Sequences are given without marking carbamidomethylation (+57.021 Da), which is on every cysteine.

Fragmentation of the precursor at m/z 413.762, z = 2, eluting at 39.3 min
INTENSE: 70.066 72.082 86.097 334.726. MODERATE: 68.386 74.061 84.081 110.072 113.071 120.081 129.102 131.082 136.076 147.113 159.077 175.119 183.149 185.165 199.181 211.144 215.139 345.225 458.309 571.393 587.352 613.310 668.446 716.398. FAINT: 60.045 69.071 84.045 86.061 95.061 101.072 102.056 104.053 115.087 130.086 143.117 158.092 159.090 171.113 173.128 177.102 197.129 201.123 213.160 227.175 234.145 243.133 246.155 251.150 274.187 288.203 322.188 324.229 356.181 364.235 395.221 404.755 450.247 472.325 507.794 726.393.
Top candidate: GTPLLAVR, firm
Monoisotopic mass: 825.5072 Da
Share of listed intensity explained: 63%
Backbone bonds with an ion: 6 of 7
Measured neutral mass: 825.509 Da
Residues whose order the peaks leave open: G1-T2
Peak assignments:
mz,ion
86.097,Imm-L/I
70.066,Imm-P
72.082,Imm-V
334.726,y6(2+)
458.309,y4
183.149,internal PL-CO
668.446,y6
211.144,internal PL
571.393,y5
175.119,y1
131.082,a2
159.077,b2
74.061,Imm-T
345.225,y3
199.181,internal LL-CO
404.755,precursor-H2O(2+)
227.175,internal LL
158.092,y1-NH3
171.113,internal AV
143.117,internal AV-CO
324.229,internal PLL
274.187,y2

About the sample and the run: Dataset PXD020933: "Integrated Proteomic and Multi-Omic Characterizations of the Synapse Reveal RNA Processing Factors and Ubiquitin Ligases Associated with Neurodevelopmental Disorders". The study covers Homo sapiens and Mus musculus. Conditions of this sample: strain: hiPSC-derived induced neurons; material: induced neurons; time: 3 weeks; extract: postsynaptic density fraction. Cleaved with trypsin. Measured on Q Exactive (HCD).